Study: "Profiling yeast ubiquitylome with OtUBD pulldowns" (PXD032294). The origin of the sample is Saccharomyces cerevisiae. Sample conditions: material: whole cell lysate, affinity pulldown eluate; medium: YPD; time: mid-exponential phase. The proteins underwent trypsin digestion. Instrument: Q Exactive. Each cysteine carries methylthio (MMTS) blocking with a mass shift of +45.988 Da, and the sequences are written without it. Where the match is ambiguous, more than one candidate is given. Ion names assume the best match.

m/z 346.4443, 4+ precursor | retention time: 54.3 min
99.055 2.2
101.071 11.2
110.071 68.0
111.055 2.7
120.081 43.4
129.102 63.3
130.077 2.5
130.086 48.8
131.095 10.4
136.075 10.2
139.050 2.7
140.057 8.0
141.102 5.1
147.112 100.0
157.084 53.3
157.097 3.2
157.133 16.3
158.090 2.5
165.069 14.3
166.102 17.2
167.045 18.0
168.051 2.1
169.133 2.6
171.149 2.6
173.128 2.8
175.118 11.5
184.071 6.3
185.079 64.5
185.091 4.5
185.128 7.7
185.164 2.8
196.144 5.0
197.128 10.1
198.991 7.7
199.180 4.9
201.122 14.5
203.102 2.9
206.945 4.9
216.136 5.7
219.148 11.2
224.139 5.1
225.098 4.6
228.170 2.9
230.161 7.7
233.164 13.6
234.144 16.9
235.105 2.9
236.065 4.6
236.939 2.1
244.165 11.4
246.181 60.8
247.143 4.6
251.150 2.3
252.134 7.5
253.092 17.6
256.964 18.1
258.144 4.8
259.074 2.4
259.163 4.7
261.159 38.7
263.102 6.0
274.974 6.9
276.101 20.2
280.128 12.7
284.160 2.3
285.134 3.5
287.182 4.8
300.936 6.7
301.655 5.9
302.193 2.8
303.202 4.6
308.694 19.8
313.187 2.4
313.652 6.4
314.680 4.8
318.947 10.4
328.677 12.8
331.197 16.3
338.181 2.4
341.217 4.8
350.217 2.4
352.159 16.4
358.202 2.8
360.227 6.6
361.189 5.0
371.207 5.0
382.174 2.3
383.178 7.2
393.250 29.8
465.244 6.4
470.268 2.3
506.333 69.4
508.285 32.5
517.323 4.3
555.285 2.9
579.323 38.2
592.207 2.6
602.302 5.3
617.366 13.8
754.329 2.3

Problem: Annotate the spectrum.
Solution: y1 at 147.112, y2 at 234.144, y3 at 331.197, y3++ at 166.102, y5 at 555.285, y7+++ at 261.159, b2 at 253.092, b3 at 352.159, b4 at 465.244, b5 at 602.302, b5++ at 301.655, b6++ at 358.202, y1-H2O at 129.102, y1-NH3 at 130.086, y2-H2O at 216.136, y3-H2O at 313.187, y3-H2O++ at 157.097, a2 at 225.098, int LSH at 338.181, int HVI at 350.217, imm H at 110.071

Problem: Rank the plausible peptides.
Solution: DHVIHLLSHPSK, probability 0.99